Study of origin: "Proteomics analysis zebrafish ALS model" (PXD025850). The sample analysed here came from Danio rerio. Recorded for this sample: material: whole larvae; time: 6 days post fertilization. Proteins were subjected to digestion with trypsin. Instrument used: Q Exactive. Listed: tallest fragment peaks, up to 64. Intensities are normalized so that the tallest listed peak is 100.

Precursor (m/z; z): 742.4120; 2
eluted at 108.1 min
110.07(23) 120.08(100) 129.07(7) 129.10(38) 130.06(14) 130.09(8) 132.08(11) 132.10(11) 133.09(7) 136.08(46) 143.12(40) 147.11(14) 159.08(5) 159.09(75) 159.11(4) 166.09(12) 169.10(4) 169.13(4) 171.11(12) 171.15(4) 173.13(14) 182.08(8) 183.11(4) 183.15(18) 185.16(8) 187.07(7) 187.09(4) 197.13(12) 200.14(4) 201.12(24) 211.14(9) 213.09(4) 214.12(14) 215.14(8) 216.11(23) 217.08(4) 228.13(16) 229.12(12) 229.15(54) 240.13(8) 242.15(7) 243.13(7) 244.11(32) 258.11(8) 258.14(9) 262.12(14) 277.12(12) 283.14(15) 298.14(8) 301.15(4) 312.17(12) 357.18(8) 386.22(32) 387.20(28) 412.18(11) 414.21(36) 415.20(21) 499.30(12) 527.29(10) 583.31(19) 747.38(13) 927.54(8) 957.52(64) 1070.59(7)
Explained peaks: y1 147.11, y7 747.38, y9 957.52, b2 171.11, b3 228.13, b4 414.21, y1-H2O 129.10, y1-NH3 130.09, y2-H2O 258.14, a2 143.12, a3 200.14, a4 386.22, internal-PIGSLD 583.31, imm. W 159.09
Suggested sequence: GIGWIPIGSLDVEK
Estimated confidence: high
Not ruled out: none
Mods: none | Elemental formula: C69H110N16O20 | Monoisotopic mass: 1482.8082 Da | Precursor error: +0.8 ppm | Explained intensity: 35% | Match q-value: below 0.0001 | Protein: Nebulin isoform X1 (neb, A0AC58GGB3) | Taxon: Danio rerio | Precursor neutral mass: 1482.809 Da